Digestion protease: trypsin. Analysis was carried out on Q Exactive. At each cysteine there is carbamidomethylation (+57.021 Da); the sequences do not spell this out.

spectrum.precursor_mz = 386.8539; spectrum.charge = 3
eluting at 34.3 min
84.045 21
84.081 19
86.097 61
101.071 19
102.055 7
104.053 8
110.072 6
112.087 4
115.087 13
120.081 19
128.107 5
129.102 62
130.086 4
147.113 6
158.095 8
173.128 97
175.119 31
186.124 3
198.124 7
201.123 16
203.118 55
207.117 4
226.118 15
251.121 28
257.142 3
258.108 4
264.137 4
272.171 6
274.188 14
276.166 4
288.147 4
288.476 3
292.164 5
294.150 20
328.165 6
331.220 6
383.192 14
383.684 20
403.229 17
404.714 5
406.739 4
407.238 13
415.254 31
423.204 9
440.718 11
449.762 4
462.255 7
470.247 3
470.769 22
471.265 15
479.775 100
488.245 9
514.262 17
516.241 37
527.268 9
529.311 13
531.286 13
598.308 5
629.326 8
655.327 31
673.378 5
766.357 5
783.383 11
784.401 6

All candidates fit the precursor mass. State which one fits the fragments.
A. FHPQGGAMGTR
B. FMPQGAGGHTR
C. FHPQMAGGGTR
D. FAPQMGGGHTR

B, which is FMPQGAGGHTR.

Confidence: confident, 99%
Peak assignments: y(1) at 175.119 | y(7) at 655.327 | a(2) at 251.121 | immonium Q-17 at 84.045 | y(8)-17^2 at 383.684 | y(9)^3 at 294.150 | immonium Q at 101.071 | immonium F at 120.081 | y(8)-18^2 at 383.192 | y(9)^2 at 440.718 | y(8) at 783.383 | y(5) at 527.268 | immonium M at 104.053 | y(1)-17 at 158.095 | y(7)^2 at 328.165 | immonium H at 110.072 | y(8)-17 at 766.357 | y(6) at 598.308 | immonium R-17 at 112.087 | y(3)^2 at 207.117 | y(2) at 276.166 | y(5)^2 at 264.137 | y(4) at 470.247